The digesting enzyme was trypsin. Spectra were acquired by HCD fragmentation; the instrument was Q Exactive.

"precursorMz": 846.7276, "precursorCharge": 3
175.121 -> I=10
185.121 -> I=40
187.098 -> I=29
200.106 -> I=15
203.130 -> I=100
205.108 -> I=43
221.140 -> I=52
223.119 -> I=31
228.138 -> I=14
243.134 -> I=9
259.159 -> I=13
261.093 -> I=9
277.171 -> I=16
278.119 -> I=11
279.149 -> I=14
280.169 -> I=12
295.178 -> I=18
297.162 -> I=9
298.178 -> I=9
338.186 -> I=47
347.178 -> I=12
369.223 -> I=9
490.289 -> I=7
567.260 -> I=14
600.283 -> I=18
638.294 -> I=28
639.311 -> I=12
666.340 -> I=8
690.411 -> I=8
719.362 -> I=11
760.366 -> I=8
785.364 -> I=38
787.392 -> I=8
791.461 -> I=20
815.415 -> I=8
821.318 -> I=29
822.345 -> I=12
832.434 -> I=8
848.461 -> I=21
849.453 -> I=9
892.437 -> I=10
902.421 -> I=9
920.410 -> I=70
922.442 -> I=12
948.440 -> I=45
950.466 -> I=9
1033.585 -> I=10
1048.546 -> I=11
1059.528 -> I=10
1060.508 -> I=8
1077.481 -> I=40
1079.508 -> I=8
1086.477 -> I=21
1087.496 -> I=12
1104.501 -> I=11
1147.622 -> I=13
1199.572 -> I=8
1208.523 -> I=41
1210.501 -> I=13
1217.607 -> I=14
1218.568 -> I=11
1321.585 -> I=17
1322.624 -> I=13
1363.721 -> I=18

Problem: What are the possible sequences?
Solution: C[+57.0215]PTDFAEVPSILMEYFANDYR (confidence 99%)

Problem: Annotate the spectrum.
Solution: {"920.410": "b8", "338.186": "y2", "948.440": "y7", "1208.523": "y9", "1077.481": "y8", "785.364": "y6", "821.318": "b7", "638.294": "y5", "1086.477": "b10-H2O", "1321.585": "y10", "567.260": "y4", "280.169": "int PSI-H2O", "1104.501": "b10", "175.121": "y1", "950.466": "y16-H2O++", "298.178": "int PSI", "1199.572": "b11-H2O"}